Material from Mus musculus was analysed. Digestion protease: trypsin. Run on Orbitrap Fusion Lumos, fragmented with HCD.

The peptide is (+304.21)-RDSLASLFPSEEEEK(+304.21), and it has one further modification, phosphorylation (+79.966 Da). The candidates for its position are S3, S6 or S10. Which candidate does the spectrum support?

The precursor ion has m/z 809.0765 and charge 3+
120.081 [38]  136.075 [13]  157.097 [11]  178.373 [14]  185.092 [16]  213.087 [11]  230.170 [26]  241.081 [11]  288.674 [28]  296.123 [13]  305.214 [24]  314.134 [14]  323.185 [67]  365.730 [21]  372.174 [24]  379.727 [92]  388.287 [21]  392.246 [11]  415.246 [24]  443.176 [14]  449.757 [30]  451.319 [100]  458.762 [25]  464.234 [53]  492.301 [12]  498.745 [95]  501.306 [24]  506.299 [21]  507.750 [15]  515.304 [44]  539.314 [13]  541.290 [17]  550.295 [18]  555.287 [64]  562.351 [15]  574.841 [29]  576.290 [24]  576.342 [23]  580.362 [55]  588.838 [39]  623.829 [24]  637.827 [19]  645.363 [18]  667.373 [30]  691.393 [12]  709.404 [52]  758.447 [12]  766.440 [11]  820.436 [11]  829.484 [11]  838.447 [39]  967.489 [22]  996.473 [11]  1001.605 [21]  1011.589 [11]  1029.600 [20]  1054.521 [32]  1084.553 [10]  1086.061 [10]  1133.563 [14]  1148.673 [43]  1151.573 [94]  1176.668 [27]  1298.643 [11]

Evidence: b3 2+ at 372.174 and b5 2+ at 464.234. Fits S3. Does not fit S6. S3 accounts for b5 2+ at 464.234, y6 at 1054.521 and y7 at 1151.573, which S10 cannot do. It sits on S3: (+304.21)-RDS(+79.97)LASLFPSEEEEK(+304.21).

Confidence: 0.99
Peak labels: 451.319 = y1 | 580.362 = y2 | 709.404 = y3 | 838.447 = y4 | 967.489 = y5 | 1054.521 = y6 | 1151.573 = y7 | 576.290 = y7 2+ | 1298.643 = y8 | 576.342 = b2 | 288.674 = b2 2+ | 372.174 = b3 2+ | 464.234 = b5 2+ | 507.750 = b6 2+ | 637.827 = b8 2+ | 562.351 = y2-H2O | 691.393 = y3-H2O | 820.436 = y4-H2O | 1133.563 = y7-H2O | 645.363 = b3-H3PO4 | 323.185 = b3-H3PO4 2+ | 758.447 = b4-H3PO4 | 379.727 = b4-H3PO4 2+ | 829.484 = b5-H3PO4 | 415.246 = b5-H3PO4 2+ | 458.762 = b6-H3PO4 2+ | 498.745 = b6-H2O 2+ | 1029.600 = b7-H3PO4 | 515.304 = b7-H3PO4 2+ | 555.287 = b7-H2O 2+ | 1176.668 = b8-H3PO4 | 588.838 = b8-H3PO4 2+ | 157.097 = int. PS-CO | 185.092 = int. PS | 296.123 = int. PSE-H2O | 314.134 = int. PSE | 443.176 = int. PSEE | 120.081 = immonium F | 305.214 = intact tag